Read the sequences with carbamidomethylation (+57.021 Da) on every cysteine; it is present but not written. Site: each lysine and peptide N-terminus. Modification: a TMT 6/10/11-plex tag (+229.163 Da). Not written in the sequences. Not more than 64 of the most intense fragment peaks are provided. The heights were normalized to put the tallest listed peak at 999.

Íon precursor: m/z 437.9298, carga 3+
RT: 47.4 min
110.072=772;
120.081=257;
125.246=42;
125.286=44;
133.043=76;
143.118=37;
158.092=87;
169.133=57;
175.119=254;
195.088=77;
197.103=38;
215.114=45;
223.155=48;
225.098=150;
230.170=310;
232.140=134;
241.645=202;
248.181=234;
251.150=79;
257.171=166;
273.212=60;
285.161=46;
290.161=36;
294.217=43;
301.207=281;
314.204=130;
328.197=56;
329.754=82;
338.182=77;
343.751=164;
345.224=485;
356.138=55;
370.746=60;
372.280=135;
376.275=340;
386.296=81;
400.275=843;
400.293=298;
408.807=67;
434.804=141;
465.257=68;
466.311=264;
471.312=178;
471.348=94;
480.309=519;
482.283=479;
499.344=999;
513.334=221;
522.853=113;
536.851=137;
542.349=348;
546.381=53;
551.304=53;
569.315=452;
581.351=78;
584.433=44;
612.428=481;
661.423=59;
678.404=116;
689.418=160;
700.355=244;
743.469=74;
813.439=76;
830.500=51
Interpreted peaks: H immonium 110.072; y1-17 158.092; y1 175.119; SH-28 internal 197.103; y2-17 215.114; HL-28 internal 223.155; SH internal 225.098; cleaved tag 230.170; y2 232.140; y4^2+ 241.645; HL internal 251.150; a1 273.212; y5^2+ 285.161; b1 301.207; y3-17 328.197; SHL internal 338.182; y3 345.224; MSH internal 356.138; a2 372.280; b2 400.275; y4-17 465.257; a3 471.348; y4 482.283; b3 499.344; y5-18 551.304; y5 569.315; a4 584.433; b4 612.428; y6 700.355; b5 743.469; y7 813.439; b6 830.500
Candidate peptides:
1) AVVLMSHLGR (secure)
Elemental formula: C55[13C]4H103N16[15N]O14S | Calculated mass: 1310.7696 Da | Cleavages seen: 9 of 9 | Measured neutral mass: 1310.768 Da | Order taken from the database: none

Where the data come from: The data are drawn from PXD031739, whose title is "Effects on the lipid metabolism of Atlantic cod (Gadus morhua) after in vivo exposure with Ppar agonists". In terms of species, the sample is from Gadus morhua. Protease for the digest: trypsin. Measured on Q Exactive (HCD).